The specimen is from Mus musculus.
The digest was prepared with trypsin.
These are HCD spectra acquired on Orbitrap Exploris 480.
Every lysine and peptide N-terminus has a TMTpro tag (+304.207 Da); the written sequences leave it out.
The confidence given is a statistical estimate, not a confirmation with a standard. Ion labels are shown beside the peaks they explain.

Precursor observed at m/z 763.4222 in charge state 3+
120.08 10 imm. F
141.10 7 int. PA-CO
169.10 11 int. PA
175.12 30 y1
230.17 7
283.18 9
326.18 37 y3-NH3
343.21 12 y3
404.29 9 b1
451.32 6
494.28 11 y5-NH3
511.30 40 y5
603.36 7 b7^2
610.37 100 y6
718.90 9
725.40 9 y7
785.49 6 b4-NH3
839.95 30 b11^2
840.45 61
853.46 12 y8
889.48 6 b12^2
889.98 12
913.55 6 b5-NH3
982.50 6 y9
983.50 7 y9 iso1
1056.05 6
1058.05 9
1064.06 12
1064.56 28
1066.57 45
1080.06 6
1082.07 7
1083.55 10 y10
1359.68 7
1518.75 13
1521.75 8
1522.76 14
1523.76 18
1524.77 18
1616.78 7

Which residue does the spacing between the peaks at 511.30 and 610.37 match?
The match is valine (V): gap 99.07, residue mass 99.07.

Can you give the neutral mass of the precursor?
2287.245 Da, calculated as (m/z − 1.00728) × 3.

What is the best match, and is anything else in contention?
VLREQFQTEQDVPAPAR
Assignment confidence: confident
Other candidates: nothing close

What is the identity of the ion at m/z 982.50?
Peak m/z 982.50 -> y9: the last 9 residues (EQDVPAPAR), charge 1+.

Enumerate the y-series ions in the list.
y1, y3, y5, y6, y7, y8, y9 and y10.